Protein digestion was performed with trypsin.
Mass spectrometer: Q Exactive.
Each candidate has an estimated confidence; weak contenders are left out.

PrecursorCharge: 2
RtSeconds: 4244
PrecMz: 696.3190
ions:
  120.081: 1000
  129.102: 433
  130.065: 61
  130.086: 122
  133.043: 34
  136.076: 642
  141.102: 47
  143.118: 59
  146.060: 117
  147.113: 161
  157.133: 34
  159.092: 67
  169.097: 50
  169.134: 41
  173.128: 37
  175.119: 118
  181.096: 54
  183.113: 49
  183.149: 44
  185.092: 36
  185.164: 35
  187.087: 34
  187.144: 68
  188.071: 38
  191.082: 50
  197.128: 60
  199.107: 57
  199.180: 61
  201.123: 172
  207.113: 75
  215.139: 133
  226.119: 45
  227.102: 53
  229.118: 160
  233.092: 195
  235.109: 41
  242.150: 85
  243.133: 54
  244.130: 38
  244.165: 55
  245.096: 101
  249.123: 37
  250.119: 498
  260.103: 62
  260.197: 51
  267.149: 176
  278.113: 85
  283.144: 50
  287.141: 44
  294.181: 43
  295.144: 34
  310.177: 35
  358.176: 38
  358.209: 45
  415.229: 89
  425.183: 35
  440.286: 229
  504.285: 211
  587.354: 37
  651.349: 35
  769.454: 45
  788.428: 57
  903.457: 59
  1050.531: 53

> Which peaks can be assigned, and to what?
y1 147.113
y2 260.197
y4 504.285
y5 651.349
b2 278.113
b3 425.183
y1-H2O 129.102
y1-NH3 130.086
y4-CH4SO 440.286
y5-CH4SO 587.354
y7-CH4SO 788.428
y8-CH4SO 903.457
y9-CH4SO 1050.531
b2-H2O 260.103
a2 250.119
PM[Oxidation] internal 245.096
imm. F 120.081
imm. Y 136.076

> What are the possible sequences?
NYFDSNFPM[Oxidation]LK
How sure: 99%
Alternative assignments: n/a

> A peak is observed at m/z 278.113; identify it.
It is b2 at m/z 278.113: the first 2 residues (NY), charge 1+.

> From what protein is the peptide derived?
cysteine-S-conjugate beta-lyase (TDE_2410, Q73JK8), residues 315 to 325.

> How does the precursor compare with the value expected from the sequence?
Error +0.5 ppm vs. calculated m/z 696.3186.